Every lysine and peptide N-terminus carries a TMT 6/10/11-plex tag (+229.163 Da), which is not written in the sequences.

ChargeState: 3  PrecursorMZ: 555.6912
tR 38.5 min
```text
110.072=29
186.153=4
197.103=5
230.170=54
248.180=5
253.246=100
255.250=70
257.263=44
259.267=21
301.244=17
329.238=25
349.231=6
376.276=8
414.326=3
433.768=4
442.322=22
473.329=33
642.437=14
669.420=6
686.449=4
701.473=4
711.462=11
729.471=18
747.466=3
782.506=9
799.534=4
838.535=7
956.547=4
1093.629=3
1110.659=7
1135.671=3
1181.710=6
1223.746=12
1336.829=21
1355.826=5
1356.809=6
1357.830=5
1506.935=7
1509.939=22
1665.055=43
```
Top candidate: VILSSHLGRPK
Est. probability: 0.99
Next best: none in contention
Error: +0.9 ppm
Intensity explained: 52%
Cleavages seen: 9 of 10
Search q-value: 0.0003
Measured neutral mass: 1664.052 Da
Residues the ladder does not order: G8-R9
Identified fragments: 230.170: intact tag, 1665.055: precursor, 473.329: y2, 110.072: immonium H, 329.238: b1, 442.322: b2, 1336.829: y10, 729.471: b5, 301.244: a1, 642.437: b4, 1223.746: y9, 711.462: b5-18, 782.506: y5-17, 376.276: y1, 1110.659: y8, 669.420: y4-17, 686.449: y4, 433.768: b6^2+, 701.473: a5, 799.534: y5, 414.326: a2, 1093.629: y8-17

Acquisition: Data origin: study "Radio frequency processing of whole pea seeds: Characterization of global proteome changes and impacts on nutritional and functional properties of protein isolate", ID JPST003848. The origin of the sample is Lathyrus oleraceus subsp. oleraceus. Sample details: material: seed protein isolate. Peptides were generated by digestion with trypsin. Instrument of acquisition: Q Exactive.